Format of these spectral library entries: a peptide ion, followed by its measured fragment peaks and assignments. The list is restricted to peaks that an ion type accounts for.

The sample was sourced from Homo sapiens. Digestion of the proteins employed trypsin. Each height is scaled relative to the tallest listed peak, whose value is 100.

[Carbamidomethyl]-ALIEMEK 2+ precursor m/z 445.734
> 214.155	15 [a2]
> 215.141	4 [internal IE-CO]
> 242.148	5 [b2]
> 243.132	10 [internal IE]
> 258.146	5 [y2-H2O]
> 261.090	7 [internal EM]
> 276.153	11 [y2]
> 355.234	2 [b3]
> 356.218	7 [internal LIE]
> 374.176	11 [internal IEM]
> 407.196	32 [y3]
> 503.215	7 [internal IEME]
> 518.230	10 [y4-H2O]
> 536.239	51 [y4]
> 649.323	100 [y5]
> 762.406	27 [y6]
How sure: 0.85